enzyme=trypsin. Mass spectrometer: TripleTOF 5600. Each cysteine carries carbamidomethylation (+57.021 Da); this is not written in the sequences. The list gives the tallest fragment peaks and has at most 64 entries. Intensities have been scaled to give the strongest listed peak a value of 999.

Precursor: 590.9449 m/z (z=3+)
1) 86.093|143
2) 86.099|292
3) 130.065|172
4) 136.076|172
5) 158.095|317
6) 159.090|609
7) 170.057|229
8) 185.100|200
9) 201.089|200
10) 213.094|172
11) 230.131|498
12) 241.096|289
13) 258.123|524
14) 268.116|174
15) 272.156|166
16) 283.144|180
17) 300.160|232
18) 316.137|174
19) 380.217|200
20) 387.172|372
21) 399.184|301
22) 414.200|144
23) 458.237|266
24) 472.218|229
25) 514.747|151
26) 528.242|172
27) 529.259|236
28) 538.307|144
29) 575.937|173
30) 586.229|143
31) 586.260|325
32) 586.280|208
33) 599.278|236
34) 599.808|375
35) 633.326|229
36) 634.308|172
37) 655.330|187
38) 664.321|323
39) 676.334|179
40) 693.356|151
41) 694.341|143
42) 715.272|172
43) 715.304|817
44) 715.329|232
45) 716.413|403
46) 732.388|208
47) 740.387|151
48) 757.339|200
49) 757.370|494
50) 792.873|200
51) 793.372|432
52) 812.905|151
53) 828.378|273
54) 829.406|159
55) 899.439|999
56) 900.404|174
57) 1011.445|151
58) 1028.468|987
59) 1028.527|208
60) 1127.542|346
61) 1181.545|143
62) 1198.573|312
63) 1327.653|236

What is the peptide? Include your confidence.
WAWEAVEALENHCR, probability 99%

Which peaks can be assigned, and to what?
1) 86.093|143 n/a
2) 86.099|292 immonium L/I
3) 130.065|172 n/a
4) 136.076|172 n/a
5) 158.095|317 y1-NH3+
6) 159.090|609 immonium W
7) 170.057|229 n/a
8) 185.100|200 n/a
9) 201.089|200 n/a
10) 213.094|172 n/a
11) 230.131|498 a2+
12) 241.096|289 n/a
13) 258.123|524 b2+
14) 268.116|174 n/a
15) 272.156|166 n/a
16) 283.144|180 n/a
17) 300.160|232 internal-EAV
18) 316.137|174 n/a
19) 380.217|200 n/a
20) 387.172|372 internal-AWE
21) 399.184|301 n/a
22) 414.200|144 n/a
23) 458.237|266 n/a
24) 472.218|229 y3+
25) 514.747|151 y8++
26) 528.242|172 n/a
27) 529.259|236 n/a
28) 538.307|144 n/a
29) 575.937|173 n/a
30) 586.229|143 n/a
31) 586.260|325 y4+
32) 586.280|208 n/a
33) 599.278|236 n/a
34) 599.808|375 n/a
35) 633.326|229 n/a
36) 634.308|172 n/a
37) 655.330|187 n/a
38) 664.321|323 y11++
39) 676.334|179 n/a
40) 693.356|151 n/a
41) 694.341|143 n/a
42) 715.272|172 n/a
43) 715.304|817 y5+
44) 715.329|232 n/a
45) 716.413|403 n/a
46) 732.388|208 n/a
47) 740.387|151 n/a
48) 757.339|200 y12++
49) 757.370|494 n/a
50) 792.873|200 y13++
51) 793.372|432 n/a
52) 812.905|151 n/a
53) 828.378|273 y6+
54) 829.406|159 n/a
55) 899.439|999 y7+
56) 900.404|174 n/a
57) 1011.445|151 y8-NH3+
58) 1028.468|987 y8+
59) 1028.527|208 n/a
60) 1127.542|346 y9+
61) 1181.545|143 y10-NH3+
62) 1198.573|312 y10+
63) 1327.653|236 n/a

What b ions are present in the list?
b2.

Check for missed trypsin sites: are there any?
Missed sites: 0.